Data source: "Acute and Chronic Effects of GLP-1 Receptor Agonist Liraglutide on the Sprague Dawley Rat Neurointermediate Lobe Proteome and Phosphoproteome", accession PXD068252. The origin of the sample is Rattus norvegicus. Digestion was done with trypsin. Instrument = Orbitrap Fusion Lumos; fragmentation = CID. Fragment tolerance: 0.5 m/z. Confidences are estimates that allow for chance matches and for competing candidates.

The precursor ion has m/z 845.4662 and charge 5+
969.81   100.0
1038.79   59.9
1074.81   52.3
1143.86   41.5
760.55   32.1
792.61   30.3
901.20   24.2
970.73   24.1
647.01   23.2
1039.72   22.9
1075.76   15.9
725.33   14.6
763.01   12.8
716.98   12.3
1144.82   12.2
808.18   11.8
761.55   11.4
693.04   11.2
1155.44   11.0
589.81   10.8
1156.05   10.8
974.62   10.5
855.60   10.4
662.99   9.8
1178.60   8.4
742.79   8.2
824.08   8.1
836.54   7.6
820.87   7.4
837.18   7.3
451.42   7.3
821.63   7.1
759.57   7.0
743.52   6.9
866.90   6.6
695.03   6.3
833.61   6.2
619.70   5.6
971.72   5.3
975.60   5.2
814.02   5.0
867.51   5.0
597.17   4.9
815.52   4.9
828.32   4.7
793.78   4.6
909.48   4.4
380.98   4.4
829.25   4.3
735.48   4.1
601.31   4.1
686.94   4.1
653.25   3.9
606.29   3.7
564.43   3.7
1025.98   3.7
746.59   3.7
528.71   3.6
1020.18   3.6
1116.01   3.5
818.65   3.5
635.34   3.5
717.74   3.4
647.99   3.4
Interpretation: [TMTpro]-K[TMTpro]TEEDLC[Carbamidomethyl]VGC[Carbamidomethyl]FQPIPMDSSDLK[TMTpro]PVLK[TMTpro]
Assignment confidence: almost certain, 99%
Not ruled out: nothing close
Theoretical neutral mass: 4222.2834 Da; Mass error: +2.7 ppm; Explained intensity: 53%; Backbone bonds with an ion: 10 of 25; Measured neutral mass: 4222.295 Da; Order not shown by the fragments: K1-L6, C7-V8, G9-C10, P13-I14, P15-M16, D17-K22, P23-V24
Peak identities:
mz,ion
451.42,y1
564.43,y2
662.99,b6^2+
716.98,y14^3+
760.55,y4
761.55,y4 isotope
792.61,b8^2+
855.60,y10^2+
901.20,b10^2+
969.81,y12^2+
974.62,b11^2+
1038.79,b12^2+
1074.81,y14^2+
1143.86,b14^2+
1155.44,b22^3+